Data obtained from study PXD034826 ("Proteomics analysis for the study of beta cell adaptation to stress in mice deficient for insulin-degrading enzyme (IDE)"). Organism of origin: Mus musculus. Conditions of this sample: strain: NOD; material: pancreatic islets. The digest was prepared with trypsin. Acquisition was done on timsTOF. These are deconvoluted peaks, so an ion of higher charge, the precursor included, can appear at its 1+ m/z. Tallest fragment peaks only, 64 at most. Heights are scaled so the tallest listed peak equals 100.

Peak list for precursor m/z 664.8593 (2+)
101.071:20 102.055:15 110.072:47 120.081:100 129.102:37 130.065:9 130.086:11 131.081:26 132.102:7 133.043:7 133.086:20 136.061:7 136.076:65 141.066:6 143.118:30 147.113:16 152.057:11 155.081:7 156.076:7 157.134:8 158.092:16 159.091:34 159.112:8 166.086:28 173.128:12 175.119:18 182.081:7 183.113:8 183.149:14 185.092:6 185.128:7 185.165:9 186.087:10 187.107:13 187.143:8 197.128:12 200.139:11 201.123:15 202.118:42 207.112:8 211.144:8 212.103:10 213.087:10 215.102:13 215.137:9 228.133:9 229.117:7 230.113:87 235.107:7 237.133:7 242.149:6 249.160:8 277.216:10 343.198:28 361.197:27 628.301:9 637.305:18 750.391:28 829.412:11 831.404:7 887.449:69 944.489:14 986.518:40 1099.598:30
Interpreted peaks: imm(F) 120.081; b(2) 230.113; y(6) 887.449; imm(H) 110.072; a(2) 202.118; y(7) 986.518; imm(W) 159.091; y(8) 1099.598; y(5) 750.391; b(3) 343.198; y(2) 361.197; a(1) 131.081; y(1) 175.119; y(4) 637.305; y(1)-17 158.092; imm(E) 102.055; b(2)-18 212.103; internal AI-28 157.134; internal VH 237.133; internal AI 185.128
Leading candidate: (cam)-TAIVHLFEWR (prob. 65%)
Precursor neutral mass: 1327.704 Da